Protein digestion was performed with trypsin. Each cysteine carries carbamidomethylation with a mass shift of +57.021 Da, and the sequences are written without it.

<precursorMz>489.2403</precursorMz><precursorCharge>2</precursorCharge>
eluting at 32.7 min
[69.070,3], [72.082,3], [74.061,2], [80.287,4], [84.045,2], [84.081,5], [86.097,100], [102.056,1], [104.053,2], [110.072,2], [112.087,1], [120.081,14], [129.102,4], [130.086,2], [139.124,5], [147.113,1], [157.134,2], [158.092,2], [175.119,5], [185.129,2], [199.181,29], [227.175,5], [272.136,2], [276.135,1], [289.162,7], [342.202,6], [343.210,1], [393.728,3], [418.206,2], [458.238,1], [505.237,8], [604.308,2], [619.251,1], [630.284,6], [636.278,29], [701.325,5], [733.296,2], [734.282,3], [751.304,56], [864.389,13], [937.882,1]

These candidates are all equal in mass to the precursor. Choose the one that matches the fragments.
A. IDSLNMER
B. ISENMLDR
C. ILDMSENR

Answer C: ILDMSENR. Matching the b and y ions to the spectrum gives 2 for A, 2 for B and 9 for C.

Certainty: very strong, 99%
Peak labels: imm E-H2O at 84.045, imm L/I at 86.097, imm E at 102.056, imm M at 104.053, imm R-NH3 at 112.087, y1-NH3 at 158.092, y1 at 175.119, a2 at 199.181, b2 at 227.175, y2-NH3 at 272.136, y2 at 289.162, b3 at 342.202, y3 at 418.206, y4 at 505.237, y5-NH3 at 619.251, y5 at 636.278, y6-H2O at 733.296, y6-NH3 at 734.282, y6 at 751.304, y7 at 864.389